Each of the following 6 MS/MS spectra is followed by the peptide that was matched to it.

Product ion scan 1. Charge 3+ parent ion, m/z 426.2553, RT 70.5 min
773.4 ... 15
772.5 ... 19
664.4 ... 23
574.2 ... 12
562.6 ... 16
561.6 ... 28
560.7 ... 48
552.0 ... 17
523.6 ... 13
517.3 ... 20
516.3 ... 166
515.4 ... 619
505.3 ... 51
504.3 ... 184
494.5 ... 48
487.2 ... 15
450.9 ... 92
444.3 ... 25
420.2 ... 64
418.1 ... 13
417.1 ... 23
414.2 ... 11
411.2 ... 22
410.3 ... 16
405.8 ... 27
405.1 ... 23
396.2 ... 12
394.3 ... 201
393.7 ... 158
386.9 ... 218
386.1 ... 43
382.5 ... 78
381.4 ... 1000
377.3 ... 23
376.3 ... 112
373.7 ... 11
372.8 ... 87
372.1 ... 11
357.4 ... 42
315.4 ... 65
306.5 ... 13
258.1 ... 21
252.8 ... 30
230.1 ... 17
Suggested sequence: [TMT6plex]-TIAPC[Carbamidomethyl]QK[TMT6plex] as its M+1 isotope (85%)
PTMs: a TMT 6/10/11-plex tag on the N-terminus, carbamidomethylation on C5 and a TMT 6/10/11-plex tag on K7 | Share of listed intensity explained: 68%
Peak assignments:
  252.8 y2++
  376.3 y1
  377.3 y1 iso1
  381.4 y4++
  386.9 b5++
  444.3 b2
  450.9 b6++
  504.3 y2
  505.3 y2 iso1
  515.4 b3
  516.3 b3 iso1
  664.4 y3
  772.5 b5

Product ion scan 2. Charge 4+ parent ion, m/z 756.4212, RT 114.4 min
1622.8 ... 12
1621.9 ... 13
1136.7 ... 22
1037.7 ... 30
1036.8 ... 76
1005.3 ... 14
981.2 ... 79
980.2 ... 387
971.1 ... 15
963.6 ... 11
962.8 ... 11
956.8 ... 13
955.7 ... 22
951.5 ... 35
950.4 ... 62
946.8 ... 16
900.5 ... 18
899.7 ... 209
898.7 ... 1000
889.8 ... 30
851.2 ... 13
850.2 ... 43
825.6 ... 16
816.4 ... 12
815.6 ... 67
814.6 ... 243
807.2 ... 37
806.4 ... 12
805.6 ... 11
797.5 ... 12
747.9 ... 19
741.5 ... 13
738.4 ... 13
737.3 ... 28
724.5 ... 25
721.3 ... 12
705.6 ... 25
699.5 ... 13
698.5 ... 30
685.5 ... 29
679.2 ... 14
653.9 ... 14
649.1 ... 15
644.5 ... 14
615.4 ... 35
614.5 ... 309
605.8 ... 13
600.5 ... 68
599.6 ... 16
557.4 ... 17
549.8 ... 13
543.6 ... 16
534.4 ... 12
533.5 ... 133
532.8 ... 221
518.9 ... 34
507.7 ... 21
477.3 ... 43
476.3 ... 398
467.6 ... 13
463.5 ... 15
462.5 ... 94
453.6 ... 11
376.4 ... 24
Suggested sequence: [TMT6plex]-LTIQEHLYPAPSSPEK[TMT6plex]EQLLDR (99%)
PTMs: a TMT 6/10/11-plex tag on the N-terminus and a TMT 6/10/11-plex tag on K16 | Error: +0.5 ppm | Share of listed intensity explained: 64%
Peak assignments:
  476.3 b6++
  532.8 b7++
  614.5 b8++
  685.5 b4
  698.5 b10++
  737.3 y17+++
  814.6 b5 or y12++
  850.2 y13++
  898.7 y14++
  950.4 b21+++
  980.2 y15++

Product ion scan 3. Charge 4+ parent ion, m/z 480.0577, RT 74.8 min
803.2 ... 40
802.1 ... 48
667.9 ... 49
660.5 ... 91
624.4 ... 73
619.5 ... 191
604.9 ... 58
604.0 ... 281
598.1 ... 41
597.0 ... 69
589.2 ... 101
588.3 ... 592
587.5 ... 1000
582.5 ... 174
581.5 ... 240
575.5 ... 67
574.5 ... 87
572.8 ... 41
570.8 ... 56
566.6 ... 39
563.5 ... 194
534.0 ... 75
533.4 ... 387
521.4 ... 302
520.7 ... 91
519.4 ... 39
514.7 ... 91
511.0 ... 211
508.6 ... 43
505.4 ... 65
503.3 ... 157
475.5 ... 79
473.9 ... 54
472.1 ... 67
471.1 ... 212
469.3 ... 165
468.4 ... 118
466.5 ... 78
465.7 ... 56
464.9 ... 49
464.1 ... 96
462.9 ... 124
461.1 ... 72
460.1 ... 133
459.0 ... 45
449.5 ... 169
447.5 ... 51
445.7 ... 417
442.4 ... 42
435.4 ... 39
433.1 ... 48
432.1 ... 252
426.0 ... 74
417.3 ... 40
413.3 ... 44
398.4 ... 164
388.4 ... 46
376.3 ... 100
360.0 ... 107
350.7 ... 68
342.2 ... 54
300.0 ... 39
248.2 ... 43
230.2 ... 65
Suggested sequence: [TMT6plex]-RVLLGETGK[TMT6plex]EK[TMT6plex] (99%)
PTMs: a TMT 6/10/11-plex tag on the N-terminus, a TMT 6/10/11-plex tag on K9 and a TMT 6/10/11-plex tag on K11 | Error: -0.5 ppm | Share of listed intensity explained: 18%
Peak assignments:
  376.3 y1
  432.1 y3++
  449.5 b6++
  468.4 b2-NH3
  511.0 y5++
  581.5 b3-NH3
  604.0 y7++
  660.5 y8++

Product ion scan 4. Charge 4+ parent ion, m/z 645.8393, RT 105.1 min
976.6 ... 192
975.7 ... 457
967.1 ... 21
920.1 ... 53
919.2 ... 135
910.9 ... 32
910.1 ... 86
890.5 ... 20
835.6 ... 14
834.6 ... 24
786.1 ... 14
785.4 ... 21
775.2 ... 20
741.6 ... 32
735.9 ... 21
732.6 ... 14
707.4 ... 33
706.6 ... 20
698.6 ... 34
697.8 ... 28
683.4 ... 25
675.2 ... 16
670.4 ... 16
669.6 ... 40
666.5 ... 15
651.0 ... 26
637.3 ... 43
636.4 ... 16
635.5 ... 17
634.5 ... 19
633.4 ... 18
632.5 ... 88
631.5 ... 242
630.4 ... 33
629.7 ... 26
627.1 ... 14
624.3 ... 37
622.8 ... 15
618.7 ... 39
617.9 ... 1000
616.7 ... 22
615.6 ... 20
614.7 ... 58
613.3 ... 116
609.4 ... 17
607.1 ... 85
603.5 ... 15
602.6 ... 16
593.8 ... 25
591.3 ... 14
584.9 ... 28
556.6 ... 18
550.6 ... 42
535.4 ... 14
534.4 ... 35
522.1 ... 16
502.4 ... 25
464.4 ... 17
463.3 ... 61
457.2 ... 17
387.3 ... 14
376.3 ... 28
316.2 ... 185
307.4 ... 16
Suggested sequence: [TMT6plex]-SNAPWQWSGPASHNSLPASK[TMT6plex] (99%)
PTMs: a TMT 6/10/11-plex tag on the N-terminus and a TMT 6/10/11-plex tag on K20 | Error: -0.2 ppm | Share of listed intensity explained: 41%
Peak assignments:
  316.2 y4++
  376.3 y1
  463.3 y2
  464.4 y2 iso1
  502.4 b3
  534.4 y3
  535.4 y3 iso1
  613.3 y4-H2O
  631.5 y4
  632.5 y4 iso1
  669.6 y11++
  706.6 b11++
  785.4 b5
  834.6 y14++
  910.1 b15-H2O++
  919.2 b15++
  975.7 b16++

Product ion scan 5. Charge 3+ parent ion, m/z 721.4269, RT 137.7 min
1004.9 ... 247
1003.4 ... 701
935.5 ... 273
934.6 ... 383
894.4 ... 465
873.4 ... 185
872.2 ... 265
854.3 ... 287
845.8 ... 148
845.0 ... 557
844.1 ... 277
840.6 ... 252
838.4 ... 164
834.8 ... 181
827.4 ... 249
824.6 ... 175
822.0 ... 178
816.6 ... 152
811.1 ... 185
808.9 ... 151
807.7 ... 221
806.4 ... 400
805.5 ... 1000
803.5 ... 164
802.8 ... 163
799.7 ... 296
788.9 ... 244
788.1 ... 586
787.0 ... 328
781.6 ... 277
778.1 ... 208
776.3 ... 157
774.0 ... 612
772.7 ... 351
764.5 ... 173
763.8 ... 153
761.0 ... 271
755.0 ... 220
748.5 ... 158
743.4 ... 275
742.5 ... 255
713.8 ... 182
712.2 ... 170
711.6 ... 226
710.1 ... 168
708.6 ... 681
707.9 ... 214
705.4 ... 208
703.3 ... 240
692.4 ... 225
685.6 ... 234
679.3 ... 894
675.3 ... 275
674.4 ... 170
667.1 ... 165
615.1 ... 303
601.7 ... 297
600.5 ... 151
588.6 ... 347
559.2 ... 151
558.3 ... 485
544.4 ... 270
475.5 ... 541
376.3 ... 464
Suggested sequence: [TMT6plex]-K[TMT6plex]FFSFIEGC[Carbamidomethyl]LVK[TMT6plex] (99%)
PTMs: a TMT 6/10/11-plex tag on the N-terminus, a TMT 6/10/11-plex tag on K1, carbamidomethylation on C9 and a TMT 6/10/11-plex tag on K12 | Error: +0.5 ppm | Share of listed intensity explained: 34%
Peak assignments:
  376.3 y1
  475.5 y2
  558.3 b5++
  588.6 y3
  615.1 b6++
  679.3 b7++
  707.9 b8++
  748.5 y4
  788.1 b9++
  805.5 y5
  806.4 y5 iso1
  894.4 b11++
  934.6 y6
  935.5 y6 iso1

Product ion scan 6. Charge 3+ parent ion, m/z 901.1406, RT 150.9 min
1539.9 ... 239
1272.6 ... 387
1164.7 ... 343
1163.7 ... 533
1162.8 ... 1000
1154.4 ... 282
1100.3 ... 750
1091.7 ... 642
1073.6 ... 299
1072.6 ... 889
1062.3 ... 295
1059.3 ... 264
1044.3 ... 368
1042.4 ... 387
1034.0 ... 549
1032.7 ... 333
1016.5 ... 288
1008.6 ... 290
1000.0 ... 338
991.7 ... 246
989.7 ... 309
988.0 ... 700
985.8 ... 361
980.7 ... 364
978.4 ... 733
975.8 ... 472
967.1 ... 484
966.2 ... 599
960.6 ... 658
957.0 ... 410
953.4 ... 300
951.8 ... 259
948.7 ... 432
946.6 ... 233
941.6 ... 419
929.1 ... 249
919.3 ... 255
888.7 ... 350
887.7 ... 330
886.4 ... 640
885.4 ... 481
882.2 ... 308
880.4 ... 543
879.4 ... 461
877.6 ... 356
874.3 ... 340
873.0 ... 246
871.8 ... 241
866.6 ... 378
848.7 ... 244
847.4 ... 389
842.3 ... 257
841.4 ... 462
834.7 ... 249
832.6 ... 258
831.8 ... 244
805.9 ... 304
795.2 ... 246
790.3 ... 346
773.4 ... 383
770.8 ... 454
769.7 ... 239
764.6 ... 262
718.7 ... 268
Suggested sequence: [TMT6plex]-VFLEELMAPVASIWLSQDMHR (90%)
PTMs: a TMT 6/10/11-plex tag on the N-terminus | Error: +1.1 ppm | Share of listed intensity explained: 29%
Peak assignments:
  718.7 b4
  770.8 y13++
  773.4 y6
  805.9 y14++
  847.4 b5
  871.8 y15++
  886.4 y7
  960.6 b6
  1008.6 b16++
  1072.6 y8 or b17++
  1091.7 b7
  1162.8 b8
  1163.7 b8 iso1
  1272.6 y10
  1539.9 y13

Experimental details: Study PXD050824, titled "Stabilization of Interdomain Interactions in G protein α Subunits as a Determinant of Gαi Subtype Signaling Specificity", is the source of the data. Species sampled: Homo sapiens. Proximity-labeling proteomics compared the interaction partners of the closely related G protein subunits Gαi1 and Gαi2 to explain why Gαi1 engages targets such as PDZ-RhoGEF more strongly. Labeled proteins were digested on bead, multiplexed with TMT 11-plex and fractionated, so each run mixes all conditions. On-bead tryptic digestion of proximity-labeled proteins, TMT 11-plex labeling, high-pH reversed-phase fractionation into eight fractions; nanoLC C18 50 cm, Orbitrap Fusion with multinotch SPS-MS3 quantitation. Digestion of the proteins employed trypsin. MS/MS on Orbitrap Fusion, fragmentation by CID. Fragment m/z values are accurate only to about 0.5.